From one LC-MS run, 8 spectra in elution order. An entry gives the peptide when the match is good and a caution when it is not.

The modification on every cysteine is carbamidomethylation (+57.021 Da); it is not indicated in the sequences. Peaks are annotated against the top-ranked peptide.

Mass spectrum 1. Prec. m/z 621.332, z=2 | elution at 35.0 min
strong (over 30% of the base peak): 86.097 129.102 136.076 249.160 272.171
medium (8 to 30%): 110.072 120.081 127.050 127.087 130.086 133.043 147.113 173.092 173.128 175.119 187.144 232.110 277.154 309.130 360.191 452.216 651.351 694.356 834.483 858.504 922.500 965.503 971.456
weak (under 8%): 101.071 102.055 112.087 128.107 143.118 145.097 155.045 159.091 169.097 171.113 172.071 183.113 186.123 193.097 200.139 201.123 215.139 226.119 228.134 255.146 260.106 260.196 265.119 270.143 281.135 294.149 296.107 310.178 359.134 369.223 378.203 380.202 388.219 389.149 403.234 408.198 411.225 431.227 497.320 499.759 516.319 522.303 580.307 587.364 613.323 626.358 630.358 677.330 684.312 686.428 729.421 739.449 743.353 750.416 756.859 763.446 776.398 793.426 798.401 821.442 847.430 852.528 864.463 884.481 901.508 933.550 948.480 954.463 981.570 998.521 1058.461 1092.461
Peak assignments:
imm(Y)	136.076
y1-H2O+	129.102
a2+	249.160
imm(L/I)	86.097
b2+	277.154
y1+	147.113
y1-NH3+	130.086
y6+	694.356
y9+	965.503
y4+	452.216
b3-H2O+	360.191
y7+	793.426
y8+	864.463
b4-H2O+	431.227
y6-NH3+	677.330
y4-CH4SO+	388.219
y9-CH4SO+	901.508
y6-CH4SO+	630.358
b3+	378.203
y7-NH3+	776.398
y9-NH3+	948.480
y7-CH4SO+	729.421
y2+	294.149
y8-NH3+	847.430
Top hit: YLTAVAK(carb)GTM(ox)K
Reliability: fair

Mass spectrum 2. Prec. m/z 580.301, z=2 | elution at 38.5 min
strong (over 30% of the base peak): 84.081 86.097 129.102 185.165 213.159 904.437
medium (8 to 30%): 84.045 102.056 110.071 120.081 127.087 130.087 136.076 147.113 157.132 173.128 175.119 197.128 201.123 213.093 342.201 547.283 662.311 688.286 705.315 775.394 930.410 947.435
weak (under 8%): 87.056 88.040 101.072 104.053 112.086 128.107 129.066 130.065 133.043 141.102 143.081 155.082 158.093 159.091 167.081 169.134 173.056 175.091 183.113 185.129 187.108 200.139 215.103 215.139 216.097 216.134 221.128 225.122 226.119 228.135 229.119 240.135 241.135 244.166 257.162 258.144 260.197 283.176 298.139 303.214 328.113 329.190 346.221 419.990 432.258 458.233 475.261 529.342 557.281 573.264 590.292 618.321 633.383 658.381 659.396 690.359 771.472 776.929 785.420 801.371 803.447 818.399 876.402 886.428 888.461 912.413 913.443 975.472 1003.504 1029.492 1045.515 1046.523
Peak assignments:
imm(L/I)	86.097
a2+	185.165
b2+	213.159
y1+	175.119
y7-NH3+	930.410
y5+	705.315
int VE-CO	201.123
imm(E)	102.056
y5-NH3+	688.286
b3+	342.201
imm(E-H2O)	84.045
y7+	947.435
y6-NH3+	801.371
int VE	229.119
y6+	818.399
imm(D)	88.040
y2+	346.221
y4+	590.292
y1-NH3+	158.093
y3+	475.261
y3-NH3+	458.233
y4-NH3+	573.264
y2-NH3+	329.190
y8-NH3+	1029.492
imm(R-NH3)	112.086
Top hit: LVEIDDEK(carb)R
Reliability: good
Intensity explained: 45% | Bonds covered: 7 of 8

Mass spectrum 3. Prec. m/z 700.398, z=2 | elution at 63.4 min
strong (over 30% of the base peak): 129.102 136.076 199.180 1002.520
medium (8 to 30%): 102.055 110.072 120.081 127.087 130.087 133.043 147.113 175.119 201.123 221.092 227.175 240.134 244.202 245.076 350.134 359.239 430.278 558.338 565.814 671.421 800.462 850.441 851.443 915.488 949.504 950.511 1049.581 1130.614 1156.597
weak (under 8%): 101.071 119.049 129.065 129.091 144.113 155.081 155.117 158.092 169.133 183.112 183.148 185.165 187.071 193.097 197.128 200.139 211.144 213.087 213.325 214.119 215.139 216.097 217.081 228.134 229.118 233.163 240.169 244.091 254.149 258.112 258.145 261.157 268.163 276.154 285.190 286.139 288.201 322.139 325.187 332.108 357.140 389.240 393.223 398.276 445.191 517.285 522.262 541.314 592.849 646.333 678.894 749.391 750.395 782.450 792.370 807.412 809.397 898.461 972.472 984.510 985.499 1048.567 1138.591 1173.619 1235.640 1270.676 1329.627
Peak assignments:
y9+	1002.520
a2+	199.180
y8+	915.488
y10-NH3+	1156.597
y7+	800.462
y5+	558.338
y1+	175.119
b2+	227.175
y6+	671.421
y4+	430.278
y3+	359.239
imm(E)	102.055
b3+	398.276
imm(Q)	101.071
y2+	288.201
y9-H2O+	984.510
y10+	1173.619
y9-NH3+	985.499
y1-NH3+	158.092
y8-NH3+	898.461
int SDE	332.108
y7-H2O+	782.450
y5-NH3+	541.314
int SDEI	445.191
Top hit: LLK(carb)SDEIQAALR
Reliability: good
Intensity explained: 40% | Bonds covered: 10 of 11

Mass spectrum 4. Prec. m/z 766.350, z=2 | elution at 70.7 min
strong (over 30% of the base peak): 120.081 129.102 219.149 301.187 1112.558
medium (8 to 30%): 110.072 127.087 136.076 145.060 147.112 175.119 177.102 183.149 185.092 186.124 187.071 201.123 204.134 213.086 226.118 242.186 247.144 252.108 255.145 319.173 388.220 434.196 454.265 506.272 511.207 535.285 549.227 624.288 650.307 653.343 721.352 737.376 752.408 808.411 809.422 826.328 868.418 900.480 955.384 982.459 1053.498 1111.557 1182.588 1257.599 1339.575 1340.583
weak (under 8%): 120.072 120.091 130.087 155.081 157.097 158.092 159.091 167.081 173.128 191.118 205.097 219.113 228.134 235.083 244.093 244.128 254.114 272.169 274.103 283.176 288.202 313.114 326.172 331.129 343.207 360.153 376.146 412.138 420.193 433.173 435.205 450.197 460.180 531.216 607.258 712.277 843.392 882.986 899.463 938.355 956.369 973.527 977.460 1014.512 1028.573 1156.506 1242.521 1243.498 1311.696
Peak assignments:
imm(F)	120.081
y1-H2O+	129.102
y3+	301.187
y4+	388.220
b2+	145.060
y10+	1053.498
y7+	721.352
y1+	147.112
y2+	204.134
y5+	535.285
y9+	982.459
b6+	549.227
y6+	650.307
y12+	1257.599
y8+	868.418
y2-H2O+	186.124
y3-H2O+	283.176
y1-NH3+	130.087
int GEG	244.093
b3+	274.103
b6-H2O+	531.216
b4+	331.129
b4-H2O+	313.114
b5-H2O+	460.180
Top hit: SGEGFANFADFSPGK via the M+1 peak
Reliability: firm
Intensity explained: 39% | Bonds covered: 13 of 14

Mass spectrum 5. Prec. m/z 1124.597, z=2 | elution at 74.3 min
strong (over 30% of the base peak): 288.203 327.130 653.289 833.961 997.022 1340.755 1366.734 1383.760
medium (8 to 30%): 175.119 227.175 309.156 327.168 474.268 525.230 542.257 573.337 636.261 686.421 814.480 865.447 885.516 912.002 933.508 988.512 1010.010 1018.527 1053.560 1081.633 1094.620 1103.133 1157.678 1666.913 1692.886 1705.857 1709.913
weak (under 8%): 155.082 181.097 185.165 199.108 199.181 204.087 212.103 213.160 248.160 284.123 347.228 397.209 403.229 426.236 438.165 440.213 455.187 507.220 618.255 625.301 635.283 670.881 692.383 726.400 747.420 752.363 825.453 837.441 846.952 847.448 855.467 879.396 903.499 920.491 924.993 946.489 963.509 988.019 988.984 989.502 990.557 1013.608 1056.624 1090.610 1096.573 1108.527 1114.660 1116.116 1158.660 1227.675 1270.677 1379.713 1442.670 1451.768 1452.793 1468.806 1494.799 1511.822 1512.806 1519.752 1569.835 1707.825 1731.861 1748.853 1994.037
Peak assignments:
y2+	288.203
y13+	1383.760
int PGGD	327.130
y13-NH3+	1366.734
y20++	1018.527
y9+	885.516
y8+	814.480
y20-NH3++	1010.010
int PTQ	327.168
int PTQ-H2O	309.156
y5+	573.337
y1+	175.119
y16+	1709.913
b9+	865.447
y4+	474.268
y16-NH3+	1692.886
y6+	686.421
int PGGDPT	525.230
a2+	185.165
int PGG	212.103
y16++	855.467
y16-NH3++ isotope	847.448
y10+	1056.624
y14-NH3+	1494.799
y14+	1511.822
y3+	403.229
b2+	213.160
y13++	692.383
y16-NH3++	846.952
Top hit: VLPGGDPTQPETK(carb)AGAIVADIR
Reliability: good
Intensity explained: 50% | Bonds covered: 13 of 21

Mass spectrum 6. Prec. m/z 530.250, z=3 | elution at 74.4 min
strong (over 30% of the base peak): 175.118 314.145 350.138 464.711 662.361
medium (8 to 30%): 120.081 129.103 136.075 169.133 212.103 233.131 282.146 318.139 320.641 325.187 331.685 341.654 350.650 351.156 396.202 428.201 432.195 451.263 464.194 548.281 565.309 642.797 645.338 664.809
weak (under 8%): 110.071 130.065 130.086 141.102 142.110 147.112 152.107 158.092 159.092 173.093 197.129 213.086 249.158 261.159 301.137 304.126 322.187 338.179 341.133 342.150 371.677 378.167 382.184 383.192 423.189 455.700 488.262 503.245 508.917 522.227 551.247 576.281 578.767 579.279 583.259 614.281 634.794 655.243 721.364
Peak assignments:
y5+	662.361
y1+	175.118
y7++	464.711
a2+	233.131
y4+	565.309
y11++	664.809
imm(Y)	136.075
y5++	331.685
y3+	451.263
y5-NH3+	645.338
int PNL	325.187
y4-NH3+	548.281
y8++	522.227
y2+	338.179
b2-CH4SO+	197.129
y10++	614.281
prec-CH4SO+++	508.917
y12++	721.364
y9++	578.767
y7-H2O++	455.700
y1-NH3+	158.092
Top hit: M(ox)ITALDLDPNLYR with a calcium ion in place of two protons (+37.947 Da); the site is not settled
Reliability: good

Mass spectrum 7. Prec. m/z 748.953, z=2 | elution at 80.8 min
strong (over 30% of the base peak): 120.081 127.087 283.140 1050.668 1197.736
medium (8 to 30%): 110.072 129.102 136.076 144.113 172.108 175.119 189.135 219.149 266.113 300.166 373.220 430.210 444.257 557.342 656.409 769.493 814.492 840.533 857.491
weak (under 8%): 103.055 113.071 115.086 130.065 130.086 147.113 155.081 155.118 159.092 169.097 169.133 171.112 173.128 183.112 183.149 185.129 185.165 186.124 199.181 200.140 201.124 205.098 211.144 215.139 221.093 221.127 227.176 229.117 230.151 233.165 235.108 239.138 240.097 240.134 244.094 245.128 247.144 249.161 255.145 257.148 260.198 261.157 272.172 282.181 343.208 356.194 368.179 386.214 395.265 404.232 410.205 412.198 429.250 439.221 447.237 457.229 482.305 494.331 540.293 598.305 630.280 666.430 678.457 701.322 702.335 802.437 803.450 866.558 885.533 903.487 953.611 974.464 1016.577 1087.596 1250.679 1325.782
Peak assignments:
y10+	1050.668
b2-NH3+	283.140
y11+	1197.736
imm(F)	120.081
y8+	840.533
b3-NH3+	430.210
y6+	656.409
y7+	769.493
y5+	557.342
y1+	175.119
b2+	300.166
y3+	373.220
a1+	144.113
y4+	444.257
int PLA	282.181
y9+	953.611
int PL-CO	183.149
int PL	211.144
b3+	447.237
int PLAL	395.265
int PLALV	494.331
int FP	245.128
int LA	185.129
a2+	272.172
int FPLA	429.250
y3-NH3+	356.194
int AP	169.097
Top hit: K(carb)QFPLALVLAPTR
Reliability: good
Next best: (carb)-KQFPLALVLAPTR, speculative
Intensity explained: 56% | Bonds covered: 10 of 12

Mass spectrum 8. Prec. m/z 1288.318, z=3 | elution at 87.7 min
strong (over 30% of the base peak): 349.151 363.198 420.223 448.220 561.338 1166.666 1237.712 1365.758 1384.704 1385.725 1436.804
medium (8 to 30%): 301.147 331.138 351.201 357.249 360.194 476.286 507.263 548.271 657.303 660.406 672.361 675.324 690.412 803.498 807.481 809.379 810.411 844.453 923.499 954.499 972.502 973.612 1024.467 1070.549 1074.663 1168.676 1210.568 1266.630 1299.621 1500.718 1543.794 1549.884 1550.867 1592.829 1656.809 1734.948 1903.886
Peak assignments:
y10+	1166.666
y11+	1237.712
b3+	349.151
a4+	420.223
y5+	561.338
b4+	448.220
y6+	660.406
y7+	807.481
b9+	972.502
int PYV	360.194
y3+	357.249
y27-NH3++	1500.718
b9-H2O+	954.499
b3-H2O+	331.138
b8+	844.453
int PYVF	507.263
Top hit: FSNVPLSVQFNANVEYQGPINSAM(ox)APYVFVGFIPK via the M+2 peak
Reliability: fair
Next best: FSNVPLSVQFNANVEYQGPIN(deam)SAM(ox)APYVFVGFIPK via the M+1 peak, speculative; FSNVPLSVQFN(deam)ANVEYQGPINSAM(ox)APYVFVGFIPK via the M+1 peak, speculative; FSNVPLSVQFNAN(deam)VEYQGPINSAM(ox)APYVFVGFIPK via the M+1 peak, speculative

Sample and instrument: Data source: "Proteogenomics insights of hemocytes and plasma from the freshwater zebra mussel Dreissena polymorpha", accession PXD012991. Taxonomy: Dreissena polymorpha. Digest: trypsin. Measurements were performed with Q Exactive as the instrument.